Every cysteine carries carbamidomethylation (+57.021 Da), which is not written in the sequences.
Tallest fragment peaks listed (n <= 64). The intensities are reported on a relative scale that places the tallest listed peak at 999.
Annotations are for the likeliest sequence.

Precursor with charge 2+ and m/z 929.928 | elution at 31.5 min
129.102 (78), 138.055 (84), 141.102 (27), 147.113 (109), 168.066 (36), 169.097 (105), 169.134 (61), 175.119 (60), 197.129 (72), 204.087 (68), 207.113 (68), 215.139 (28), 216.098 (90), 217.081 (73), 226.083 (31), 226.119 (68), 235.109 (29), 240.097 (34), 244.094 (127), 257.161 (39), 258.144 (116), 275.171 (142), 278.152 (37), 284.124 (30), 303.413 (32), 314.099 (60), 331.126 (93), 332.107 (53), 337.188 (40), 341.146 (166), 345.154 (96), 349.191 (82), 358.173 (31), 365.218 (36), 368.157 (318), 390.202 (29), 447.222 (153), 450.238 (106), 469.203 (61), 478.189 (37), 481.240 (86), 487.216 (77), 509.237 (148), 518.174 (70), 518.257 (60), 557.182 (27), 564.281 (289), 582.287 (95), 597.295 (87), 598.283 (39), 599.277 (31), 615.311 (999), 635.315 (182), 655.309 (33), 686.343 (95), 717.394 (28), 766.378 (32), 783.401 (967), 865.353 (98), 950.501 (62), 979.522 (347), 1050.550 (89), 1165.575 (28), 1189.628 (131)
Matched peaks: {"147.113": "y1", "275.171": "y2", "390.202": "y3", "447.222": "y4", "518.257": "y5", "615.311": "y6", "686.343": "y7", "783.401": "y8", "979.522": "y10", "1050.550": "y11", "1165.575": "y12", "235.109": "b2", "478.189": "b4", "129.102": "y1-H2O", "257.161": "y2-H2O", "258.144": "y2-NH3", "597.295": "y6-H2O", "598.283": "y6-NH3", "766.378": "y8-NH3", "345.154": "b3-H2O", "207.113": "a2", "141.102": "internal AP-CO", "169.097": "internal AP", "169.134": "internal PV-CO", "197.129": "internal PV", "216.098": "internal SQ", "217.081": "internal DT", "226.119": "internal PAG", "244.094": "internal QD", "284.124": "internal DAP", "314.099": "internal DTD-H2O", "331.126": "internal SQD", "332.107": "internal DTD", "337.188": "internal PAPA", "341.146": "internal PAGD", "365.218": "internal APVP", "469.203": "internal PAGDQ", "509.237": "internal PAPAGD"}
First choice: FSQDTDDAPVPAPAGDQK
Match probability: 99%
Mods: none
Chemical formula: C79H119N21O31
Intensity explained: 70%
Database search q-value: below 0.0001
Taxon: Felis catus
Order not fixed by the main ion series: F1-S2, Q3-D4, T5-D6, P9-V10

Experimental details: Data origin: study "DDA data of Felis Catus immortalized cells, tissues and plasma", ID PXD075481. The sample was sourced from Felis catus. Sample details: material: brain tissue; health: healthy. The enzyme used for digestion was trypsin. Acquisition details: instrument Q Exactive HF, fragmentation HCD.